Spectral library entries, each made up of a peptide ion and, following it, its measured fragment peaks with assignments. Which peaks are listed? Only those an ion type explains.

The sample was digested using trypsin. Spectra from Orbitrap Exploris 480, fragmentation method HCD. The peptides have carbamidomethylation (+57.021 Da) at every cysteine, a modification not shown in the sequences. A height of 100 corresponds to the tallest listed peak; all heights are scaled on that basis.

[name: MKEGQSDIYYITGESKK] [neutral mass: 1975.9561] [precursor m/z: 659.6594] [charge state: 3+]
m/z, rel_int, label
101.071, 15, immonium Q
102.055, 22, immonium E
104.053, 7, immonium M
129.103, 86, y1-H2O
130.087, 4, y1-NH3
136.076, 100, immonium Y
147.113, 9, y1
260.143, 5, b2
362.238, 5, y3
463.258, 5, y8++
544.785, 4, y9++
548.305, 16, y5
649.353, 45, y6
762.437, 29, y7
776.325, 13, b7
794.896, 5, y14++
850.412, 6, y15-H2O++
859.417, 12, y15++
889.414, 19, b8
925.503, 25, y8
1052.476, 19, b9
1088.564, 13, y9
1215.537, 12, b10
$$$$
Confidence in the match: almost certain

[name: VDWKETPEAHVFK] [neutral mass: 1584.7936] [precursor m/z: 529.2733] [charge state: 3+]
m/z, rel_int, label
102.055, 21, immonium E
110.071, 33, immonium H
120.081, 36, immonium F
129.103, 100, y1-H2O
130.087, 20, y1-NH3
147.113, 28, y1
159.092, 61, immonium W
187.108, 31, a2
215.103, 37, b2
237.135, 10, internal HV
265.658, 11, y4++
274.119, 12, internal DW-CO
294.182, 27, y2
301.178, 18, y5++
302.114, 11, internal DW
308.172, 8, internal AHV
315.181, 16, internal WK
393.251, 17, y3
414.224, 48, y7++
444.227, 6, internal WKE
457.908, 34, y11+++
496.251, 14, y12+++
520.267, 10, y9-H2O++
534.267, 10, internal PEAHV
545.274, 6, internal WKET
584.316, 12, y5-NH3
584.808, 8, y10-NH3++
593.318, 44, y10++
597.283, 16, b10++
601.346, 28, y5
677.349, 10, y11-H2O++
677.849, 11, y11-NH3++
681.335, 8, internal PEAHVF
686.356, 36, y11++
730.387, 18, y6
734.867, 10, y12-H2O++
735.365, 14, y12-H2O++ isotope
743.870, 45, y12++
759.367, 19, b6
827.443, 57, y7
928.492, 28, y8
1039.524, 11, y9-H2O
1056.507, 7, b9
1057.527, 46, y9
1185.627, 8, y10
1193.570, 6, b10
$$$$
Confidence in the match: almost certain

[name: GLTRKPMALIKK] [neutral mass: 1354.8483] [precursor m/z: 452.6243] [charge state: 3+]
m/z, rel_int, label
101.108, 3, immonium K
112.087, 3, immonium R-NH3
129.102, 100, y1-H2O
130.087, 23, y1-NH3
143.118, 38, a2
147.113, 32, y1
171.113, 8, b2
275.208, 8, y2
327.207, 3, b6++
386.250, 5, internal TRK
400.759, 6, y7++
413.226, 3, internal PMAL
428.249, 4, b8++
433.617, 4, y11+++
446.622, 23, precursor-H2O+++
475.786, 3, b9-H2O++
484.790, 10, b9++
501.378, 4, y4
539.322, 5, b5-NH3
541.330, 8, b10++
556.359, 11, b5
572.413, 11, y5
593.380, 22, y10++
605.383, 10, b11++
703.452, 5, y6
800.512, 3, y7
968.573, 8, b9
1081.648, 7, b10
$$$$
Confidence in the match: almost certain